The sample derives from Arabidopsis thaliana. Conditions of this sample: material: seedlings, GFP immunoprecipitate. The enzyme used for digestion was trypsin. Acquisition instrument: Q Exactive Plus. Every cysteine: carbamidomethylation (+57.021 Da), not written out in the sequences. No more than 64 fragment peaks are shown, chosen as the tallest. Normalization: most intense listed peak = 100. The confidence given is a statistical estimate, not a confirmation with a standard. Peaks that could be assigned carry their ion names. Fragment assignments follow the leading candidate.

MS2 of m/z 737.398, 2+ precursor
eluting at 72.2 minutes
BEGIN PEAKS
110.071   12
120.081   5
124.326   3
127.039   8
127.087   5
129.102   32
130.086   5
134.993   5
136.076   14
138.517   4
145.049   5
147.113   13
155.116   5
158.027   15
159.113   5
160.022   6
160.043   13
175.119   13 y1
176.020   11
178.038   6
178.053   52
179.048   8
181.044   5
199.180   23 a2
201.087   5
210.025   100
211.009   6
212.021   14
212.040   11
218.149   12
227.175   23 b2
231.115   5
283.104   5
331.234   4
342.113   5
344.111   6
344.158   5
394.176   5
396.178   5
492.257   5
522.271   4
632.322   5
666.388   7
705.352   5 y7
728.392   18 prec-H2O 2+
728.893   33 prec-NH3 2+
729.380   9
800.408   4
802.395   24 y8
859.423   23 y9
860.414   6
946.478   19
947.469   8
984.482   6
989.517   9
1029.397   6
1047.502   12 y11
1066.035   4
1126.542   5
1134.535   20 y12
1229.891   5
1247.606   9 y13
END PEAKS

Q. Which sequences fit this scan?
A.
- LILSTSGPPSSSTAR (0.99)